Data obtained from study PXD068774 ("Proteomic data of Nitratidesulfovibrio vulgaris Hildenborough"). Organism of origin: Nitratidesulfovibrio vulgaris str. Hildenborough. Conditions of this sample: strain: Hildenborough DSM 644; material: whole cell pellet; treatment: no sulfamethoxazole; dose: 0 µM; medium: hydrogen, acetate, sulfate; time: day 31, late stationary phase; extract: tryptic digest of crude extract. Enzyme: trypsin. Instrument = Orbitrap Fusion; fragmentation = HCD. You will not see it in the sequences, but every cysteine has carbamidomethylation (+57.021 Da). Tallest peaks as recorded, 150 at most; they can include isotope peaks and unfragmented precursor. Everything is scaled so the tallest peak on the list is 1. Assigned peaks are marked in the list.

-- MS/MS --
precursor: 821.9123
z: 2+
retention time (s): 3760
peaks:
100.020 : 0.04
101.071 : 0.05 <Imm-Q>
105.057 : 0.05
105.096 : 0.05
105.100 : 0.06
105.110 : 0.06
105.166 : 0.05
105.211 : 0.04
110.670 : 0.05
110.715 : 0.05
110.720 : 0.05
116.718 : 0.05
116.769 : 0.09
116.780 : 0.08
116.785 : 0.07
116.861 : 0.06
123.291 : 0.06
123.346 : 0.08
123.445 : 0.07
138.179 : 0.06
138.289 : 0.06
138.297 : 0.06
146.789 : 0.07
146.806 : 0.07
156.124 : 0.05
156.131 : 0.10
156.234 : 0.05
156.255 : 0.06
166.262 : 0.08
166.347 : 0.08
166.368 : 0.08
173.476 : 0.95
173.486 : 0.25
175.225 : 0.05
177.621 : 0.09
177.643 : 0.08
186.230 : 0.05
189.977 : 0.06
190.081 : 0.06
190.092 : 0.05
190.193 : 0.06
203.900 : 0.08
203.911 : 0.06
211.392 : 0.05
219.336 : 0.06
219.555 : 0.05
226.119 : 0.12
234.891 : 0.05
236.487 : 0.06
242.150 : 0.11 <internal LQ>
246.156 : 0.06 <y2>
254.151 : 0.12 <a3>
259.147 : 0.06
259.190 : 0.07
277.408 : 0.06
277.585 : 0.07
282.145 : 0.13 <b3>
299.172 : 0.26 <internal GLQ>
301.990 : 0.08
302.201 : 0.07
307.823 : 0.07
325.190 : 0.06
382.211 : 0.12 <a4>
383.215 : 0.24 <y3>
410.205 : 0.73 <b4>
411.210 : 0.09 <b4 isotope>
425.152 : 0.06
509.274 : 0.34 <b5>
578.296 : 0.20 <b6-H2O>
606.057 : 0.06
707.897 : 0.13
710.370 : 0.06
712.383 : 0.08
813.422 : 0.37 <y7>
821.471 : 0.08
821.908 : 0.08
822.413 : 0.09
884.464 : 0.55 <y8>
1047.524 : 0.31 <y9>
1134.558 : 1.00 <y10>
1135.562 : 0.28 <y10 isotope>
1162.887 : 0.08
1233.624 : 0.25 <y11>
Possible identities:
  (-17.03)-QGLQVSYATTLDHAR (0.99)
Modifications: cyclisation to pyroglutamate on the N-terminus; Molecular formula: C71H111N21O24; Calculated monoisotopic mass: 1641.8111 Da; Error: -0.6 ppm; Explained intensity: 49%; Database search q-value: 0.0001; Source protein: Lipoprotein, putative (DVU_0761, Q72E18); Protein positions: 96-110; Observed mass: 1641.810 Da